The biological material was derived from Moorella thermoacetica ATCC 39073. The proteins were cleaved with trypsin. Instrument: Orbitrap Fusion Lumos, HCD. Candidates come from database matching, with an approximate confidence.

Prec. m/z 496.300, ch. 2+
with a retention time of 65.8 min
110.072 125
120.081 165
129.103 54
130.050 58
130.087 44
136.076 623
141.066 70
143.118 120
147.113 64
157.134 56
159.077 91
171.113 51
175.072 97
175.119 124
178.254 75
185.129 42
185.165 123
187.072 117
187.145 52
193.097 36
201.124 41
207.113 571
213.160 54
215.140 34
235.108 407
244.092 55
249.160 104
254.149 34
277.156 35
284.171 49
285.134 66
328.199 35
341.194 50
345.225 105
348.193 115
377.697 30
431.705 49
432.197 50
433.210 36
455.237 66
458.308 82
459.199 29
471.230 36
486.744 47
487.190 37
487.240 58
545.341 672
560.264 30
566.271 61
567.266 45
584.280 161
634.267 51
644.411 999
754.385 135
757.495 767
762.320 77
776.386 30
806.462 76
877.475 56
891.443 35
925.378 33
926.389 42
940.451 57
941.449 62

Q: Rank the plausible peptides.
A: AYIVSLGIR (high)

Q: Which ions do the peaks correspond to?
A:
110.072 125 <unknown>
120.081 165 <unknown>
129.103 54 <unknown>
130.050 58 <unknown>
130.087 44 <unknown>
136.076 623 <imm. Y>
141.066 70 <unknown>
143.118 120 <int LG-CO>
147.113 64 <unknown>
157.134 56 <unknown>
159.077 91 <unknown>
171.113 51 <int LG>
175.072 97 <unknown>
175.119 124 <y_1>
178.254 75 <unknown>
185.129 42 <unknown>
185.165 123 <int IV-CO>
187.072 117 <unknown>
187.145 52 <unknown>
193.097 36 <unknown>
201.124 41 <int SL>
207.113 571 <a_2>
213.160 54 <int IV>
215.140 34 <unknown>
235.108 407 <b_2>
244.092 55 <unknown>
249.160 104 <int YI-CO>
254.149 34 <unknown>
277.156 35 <int YI>
284.171 49 <unknown>
285.134 66 <unknown>
328.199 35 <y_3-NH3>
341.194 50 <unknown>
345.225 105 <y_3>
348.193 115 <b_3>
377.697 30 <unknown>
431.705 49 <unknown>
432.197 50 <unknown>
433.210 36 <unknown>
455.237 66 <unknown>
458.308 82 <y_4>
459.199 29 <unknown>
471.230 36 <unknown>
486.744 47 <unknown>
487.190 37 <unknown>
487.240 58 <unknown>
545.341 672 <y_5>
560.264 30 <unknown>
566.271 61 <unknown>
567.266 45 <unknown>
584.280 161 <unknown>
634.267 51 <unknown>
644.411 999 <y_6>
754.385 135 <unknown>
757.495 767 <y_7>
762.320 77 <unknown>
776.386 30 <unknown>
806.462 76 <unknown>
877.475 56 <unknown>
891.443 35 <unknown>
925.378 33 <unknown>
926.389 42 <unknown>
940.451 57 <unknown>
941.449 62 <unknown>

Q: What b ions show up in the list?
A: b2 and b3.

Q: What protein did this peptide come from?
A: Aldehyde ferredoxin oxidoreductase (Moth_0154, Q2RM47), residues 550 to 558; the same sequence is also encoded elsewhere (other genes: 1).

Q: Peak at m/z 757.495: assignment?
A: m/z 757.495 represents y_7, namely the last 7 residues (IVSLGIR), charge 1+.

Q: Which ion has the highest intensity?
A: The identity of the m/z 644.411 peak is y_6: the last 6 residues (VSLGIR), charge 1+.